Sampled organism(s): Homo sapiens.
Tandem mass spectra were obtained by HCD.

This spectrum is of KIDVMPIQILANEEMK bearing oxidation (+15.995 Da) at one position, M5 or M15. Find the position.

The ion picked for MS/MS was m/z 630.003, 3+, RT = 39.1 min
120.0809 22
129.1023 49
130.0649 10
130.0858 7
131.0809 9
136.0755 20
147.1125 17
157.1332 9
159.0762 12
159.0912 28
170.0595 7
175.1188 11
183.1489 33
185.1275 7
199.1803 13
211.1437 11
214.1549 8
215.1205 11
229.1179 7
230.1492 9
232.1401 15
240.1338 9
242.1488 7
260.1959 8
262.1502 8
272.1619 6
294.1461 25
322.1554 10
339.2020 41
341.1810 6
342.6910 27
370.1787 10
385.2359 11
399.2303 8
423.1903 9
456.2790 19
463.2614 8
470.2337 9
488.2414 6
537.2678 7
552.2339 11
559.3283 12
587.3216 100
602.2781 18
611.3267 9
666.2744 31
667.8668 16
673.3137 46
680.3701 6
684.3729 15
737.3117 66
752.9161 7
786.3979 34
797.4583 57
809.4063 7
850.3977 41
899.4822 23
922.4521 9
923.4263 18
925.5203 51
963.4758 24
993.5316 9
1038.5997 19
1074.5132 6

So it is M15: KIDVMPIQILANEEM[+15.9949]K. It is M15, and not M5, that fits b5 at 587.3216, y6 at 737.3117 and b7 at 797.4583.

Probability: 99%
Ions assigned: {"147.1125": "y1", "294.1461": "y2", "423.1903": "y3", "552.2339": "y4", "666.2744": "y5", "737.3117": "y6", "850.3977": "y7", "963.4758": "y8", "456.2790": "b4", "587.3216": "b5", "684.3729": "b6", "342.6910": "b6^2+", "797.4583": "b7", "399.2303": "b7^2+", "925.5203": "b8", "463.2614": "b8^2+", "1038.5997": "b9", "129.1023": "y1-H2O", "130.0858": "y1-NH3", "230.1492": "y2-CH4SO", "602.2781": "y5-CH4SO", "673.3137": "y6-CH4SO", "786.3979": "y7-CH4SO", "899.4822": "y8-CH4SO", "1074.5132": "y9-NH3", "537.2678": "y9-H2O^2+", "339.2020": "b3-H2O", "559.3283": "a5", "157.1332": "internal LA-CO", "183.1489": "internal PI-CO", "185.1275": "internal LA", "211.1437": "internal PI", "214.1549": "internal IQ-CO", "229.1179": "internal ID", "242.1488": "internal IQ"}